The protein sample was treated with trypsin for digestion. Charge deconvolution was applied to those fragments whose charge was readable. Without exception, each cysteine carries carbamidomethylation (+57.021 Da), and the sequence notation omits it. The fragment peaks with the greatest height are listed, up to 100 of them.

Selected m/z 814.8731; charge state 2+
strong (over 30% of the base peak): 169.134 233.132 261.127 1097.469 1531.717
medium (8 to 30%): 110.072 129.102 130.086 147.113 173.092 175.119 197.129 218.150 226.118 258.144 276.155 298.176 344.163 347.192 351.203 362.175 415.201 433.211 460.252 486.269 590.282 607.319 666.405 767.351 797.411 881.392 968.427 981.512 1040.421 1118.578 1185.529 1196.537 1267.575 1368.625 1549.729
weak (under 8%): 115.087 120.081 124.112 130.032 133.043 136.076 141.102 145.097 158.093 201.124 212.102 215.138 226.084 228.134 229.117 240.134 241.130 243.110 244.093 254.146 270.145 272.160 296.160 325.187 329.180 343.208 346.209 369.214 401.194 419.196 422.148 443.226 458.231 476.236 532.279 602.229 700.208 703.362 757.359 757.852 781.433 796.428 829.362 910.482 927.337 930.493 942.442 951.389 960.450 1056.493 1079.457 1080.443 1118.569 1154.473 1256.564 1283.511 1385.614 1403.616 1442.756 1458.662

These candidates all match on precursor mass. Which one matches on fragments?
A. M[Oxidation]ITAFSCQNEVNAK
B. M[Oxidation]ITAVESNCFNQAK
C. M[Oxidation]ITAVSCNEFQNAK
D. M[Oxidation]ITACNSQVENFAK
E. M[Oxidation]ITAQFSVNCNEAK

B, M[Oxidation]ITAVESNCFNQAK.

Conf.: 0.99
Annotation:
147.113 → y1
218.150 → y2
346.209 → y3
460.252 → y4
607.319 → y5
767.351 → y6
881.392 → y7
968.427 → y8
1097.469 → y9
1196.537 → y10
1267.575 → y11
1368.625 → y12
261.127 → b2
362.175 → b3
433.211 → b4
532.279 → b5
129.102 → y1-H2O
130.086 → y1-NH3
201.124 → y2-NH3
329.180 → y3-NH3
443.226 → y4-NH3
1079.457 → y9-H2O
1080.443 → y9-NH3
197.129 → b2-CH4SO
298.176 → b3-CH4SO
344.163 → b3-H2O
369.214 → b4-CH4SO
415.201 → b4-H2O
233.132 → a2
145.097 → internal TA-CO
173.092 → internal TA
215.138 → internal IT
229.117 → internal VE
243.110 → internal NQ
272.160 → internal TAV
422.148 → internal NCF
120.081 → Imm-F
133.043 → Imm-C(cam)